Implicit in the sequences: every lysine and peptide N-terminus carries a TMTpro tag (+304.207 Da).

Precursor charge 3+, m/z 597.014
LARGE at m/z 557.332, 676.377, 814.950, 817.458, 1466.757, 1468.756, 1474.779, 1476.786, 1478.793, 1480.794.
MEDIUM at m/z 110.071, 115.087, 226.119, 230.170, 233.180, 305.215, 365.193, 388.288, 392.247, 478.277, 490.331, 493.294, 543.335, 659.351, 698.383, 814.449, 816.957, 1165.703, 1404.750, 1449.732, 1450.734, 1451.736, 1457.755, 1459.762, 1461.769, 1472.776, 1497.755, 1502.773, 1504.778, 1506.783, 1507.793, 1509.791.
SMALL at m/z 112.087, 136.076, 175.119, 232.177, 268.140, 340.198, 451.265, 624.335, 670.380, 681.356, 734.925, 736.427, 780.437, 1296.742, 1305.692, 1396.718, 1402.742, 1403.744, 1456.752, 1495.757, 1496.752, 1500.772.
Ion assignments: y3 at 451.265; y5 at 676.377; y7 at 1165.703; y8 at 1296.742; b1 at 392.247; b2 at 493.294; b3 at 624.335; b4 at 681.356; b5++ at 557.332; y5-NH3 at 659.351; imm R-NH3 at 112.087; imm Y at 136.076; intact tag at 305.215
Plausible peptides:
- STMGKPQRLY - 99%
Mods: only the fixed ones; Formula: C67[13C]14H135N17[15N]4O21S; Theoretical neutral mass: 1788.0213 Da; Explained intensity: 18%; Backbone bonds with an ion: 6 of 9; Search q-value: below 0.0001; Source protein: Large ribosomal subunit protein uL1 (RPL10A, P62906); Position in protein: 208-217; Precursor neutral mass: 1788.020 Da; Order taken from the database: P6-Q7, R8-Y10

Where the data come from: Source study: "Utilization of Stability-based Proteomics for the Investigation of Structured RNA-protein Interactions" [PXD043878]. The origin of the sample is Homo sapiens. Sample conditions: strain: LNCaP; material: nuclear lysate. Enzyme used for proteolysis: trypsin. Spectra were acquired by HCD fragmentation; the instrument was Orbitrap Exploris 480.